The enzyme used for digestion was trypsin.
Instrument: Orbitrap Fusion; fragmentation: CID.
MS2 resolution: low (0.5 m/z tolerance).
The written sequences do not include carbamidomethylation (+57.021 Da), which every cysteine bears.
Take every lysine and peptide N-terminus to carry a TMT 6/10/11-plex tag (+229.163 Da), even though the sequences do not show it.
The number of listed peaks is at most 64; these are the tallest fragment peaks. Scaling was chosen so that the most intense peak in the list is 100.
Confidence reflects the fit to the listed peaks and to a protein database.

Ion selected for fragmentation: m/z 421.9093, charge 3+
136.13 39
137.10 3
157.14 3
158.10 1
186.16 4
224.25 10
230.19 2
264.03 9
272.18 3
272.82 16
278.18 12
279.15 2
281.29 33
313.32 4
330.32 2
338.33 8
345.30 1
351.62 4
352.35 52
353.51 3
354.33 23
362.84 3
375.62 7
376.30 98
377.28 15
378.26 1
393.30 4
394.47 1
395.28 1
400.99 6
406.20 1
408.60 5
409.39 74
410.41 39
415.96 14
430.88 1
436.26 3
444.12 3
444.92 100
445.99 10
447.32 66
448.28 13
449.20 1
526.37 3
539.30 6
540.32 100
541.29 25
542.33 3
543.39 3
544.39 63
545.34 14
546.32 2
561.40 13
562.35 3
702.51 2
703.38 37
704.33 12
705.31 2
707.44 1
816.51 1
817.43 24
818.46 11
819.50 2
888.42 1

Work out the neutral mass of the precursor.
1262.706 Da, the result of (m/z minus 1.00728) times 3.

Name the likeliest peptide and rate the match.
M(ox)AGGSPAAK (very likely, 95%)

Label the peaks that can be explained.
y1 at 376.30, y2 at 447.32, y2 2+ at 224.25, y5 at 702.51, y7 at 816.51, b4 at 562.35, b7 at 817.43, b7 2+ at 409.39, b8 at 888.42, b8 2+ at 444.92, b4-H2O 2+ at 272.82, prec-H2O 3+ at 415.96, b7 iso1 at 818.46

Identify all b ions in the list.
b4, b7 and b8.

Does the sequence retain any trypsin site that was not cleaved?
No, none.

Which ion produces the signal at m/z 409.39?
m/z 409.39 represents b7 2+, namely the first 7 residues (MAGGSPA), charge 2+.

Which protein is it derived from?
Doublecortin domain-containing protein 2B (DCDC2B, A2VCK2), residues 1 to 9.